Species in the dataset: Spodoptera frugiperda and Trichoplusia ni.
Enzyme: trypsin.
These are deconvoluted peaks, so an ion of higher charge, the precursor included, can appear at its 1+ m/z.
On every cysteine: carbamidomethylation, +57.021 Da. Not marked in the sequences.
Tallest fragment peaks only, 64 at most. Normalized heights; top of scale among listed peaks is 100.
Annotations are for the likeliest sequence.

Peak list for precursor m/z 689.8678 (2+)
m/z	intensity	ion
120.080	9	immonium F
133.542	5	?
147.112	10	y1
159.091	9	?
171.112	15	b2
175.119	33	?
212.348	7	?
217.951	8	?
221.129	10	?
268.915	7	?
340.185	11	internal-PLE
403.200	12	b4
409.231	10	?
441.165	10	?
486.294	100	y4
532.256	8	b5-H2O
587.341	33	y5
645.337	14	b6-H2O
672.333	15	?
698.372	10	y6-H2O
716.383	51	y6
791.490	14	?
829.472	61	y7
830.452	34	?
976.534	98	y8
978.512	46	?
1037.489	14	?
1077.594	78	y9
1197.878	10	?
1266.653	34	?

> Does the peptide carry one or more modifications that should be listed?
Nope.

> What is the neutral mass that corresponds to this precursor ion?
It is 1377.721 Da, since (m/z − 1.00728) × 2 gives that value.

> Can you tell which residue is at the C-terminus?
K, lysine.

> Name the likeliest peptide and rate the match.
LGMTFLETPLEK (prob. 99%)

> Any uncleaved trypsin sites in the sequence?
Zero.

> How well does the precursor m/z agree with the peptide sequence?
The deviation from the calculated m/z of 689.8680 is -0.2 ppm.